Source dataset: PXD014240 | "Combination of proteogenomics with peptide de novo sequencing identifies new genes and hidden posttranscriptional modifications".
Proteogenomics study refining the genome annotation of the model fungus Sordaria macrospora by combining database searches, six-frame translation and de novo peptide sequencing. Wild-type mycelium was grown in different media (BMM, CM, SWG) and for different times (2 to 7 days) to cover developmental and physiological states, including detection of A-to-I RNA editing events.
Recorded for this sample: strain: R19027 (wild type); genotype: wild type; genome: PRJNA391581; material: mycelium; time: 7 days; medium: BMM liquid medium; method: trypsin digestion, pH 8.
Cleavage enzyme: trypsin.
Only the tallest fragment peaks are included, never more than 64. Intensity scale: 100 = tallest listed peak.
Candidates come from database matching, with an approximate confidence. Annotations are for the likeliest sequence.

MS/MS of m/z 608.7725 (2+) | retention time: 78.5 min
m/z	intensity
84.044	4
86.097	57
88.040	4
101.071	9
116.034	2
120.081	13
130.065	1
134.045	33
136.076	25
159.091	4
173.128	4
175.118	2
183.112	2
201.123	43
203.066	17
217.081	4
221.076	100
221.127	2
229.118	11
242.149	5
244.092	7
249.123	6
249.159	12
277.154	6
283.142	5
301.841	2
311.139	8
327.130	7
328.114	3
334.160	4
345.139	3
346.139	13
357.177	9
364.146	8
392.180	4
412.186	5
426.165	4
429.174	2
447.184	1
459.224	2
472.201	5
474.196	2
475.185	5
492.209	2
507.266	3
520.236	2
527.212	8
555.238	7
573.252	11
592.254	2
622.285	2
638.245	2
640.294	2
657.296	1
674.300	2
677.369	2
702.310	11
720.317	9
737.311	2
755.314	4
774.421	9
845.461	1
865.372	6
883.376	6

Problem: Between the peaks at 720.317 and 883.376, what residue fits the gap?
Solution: Delta = 163.059; match: tyrosine (Y) (residue mass 163.063).

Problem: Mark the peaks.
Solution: 134.05 is y1 | 221.08 is y2 | 334.16 is y3 | 229.12 is b2 | 357.18 is b3 | 472.20 is b4 | 573.25 is b5 | 720.32 is b6 | 883.38 is b7 | 116.03 is y1-H2O | 203.07 is y2-H2O | 555.24 is b5-H2O | 702.31 is b6-H2O | 865.37 is b7-H2O | 88.04 is a1 | 201.12 is a2 | 217.08 is int(DT) | 221.13 is int(TF-CO) | 242.15 is int(LQ) | 244.09 is int(QD) | 249.12 is int(TF) | 249.16 is int(YI-CO) | 277.15 is int(YI) | 283.14 is int(FY-CO) | 311.14 is int(FY) | 327.13 is int(QDT-H2O) | 345.14 is int(QDT) | 346.14 is int(DTF-H2O) | 364.15 is int(DTF) | 412.19 is int(TFY) | 492.21 is int(QDTF) | 527.21 is int(DTFY) | 84.04 is Imm-Q-NH3 | 86.10 is Imm-L/I | 101.07 is Imm-Q | 120.08 is Imm-F | 136.08 is Imm-Y

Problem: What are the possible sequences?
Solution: DLQDTFYISD, near certain, 99%

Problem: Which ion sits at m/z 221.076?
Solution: m/z 221.076: y2, the last 2 residues (SD), charge 1+.

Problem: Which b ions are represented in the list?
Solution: b2, b3, b4, b5, b6 and b7.

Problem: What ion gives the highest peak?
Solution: m/z 221.076 is due to y2, that is, the last 2 residues (SD), charge 1+.

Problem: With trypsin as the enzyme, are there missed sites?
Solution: There are none.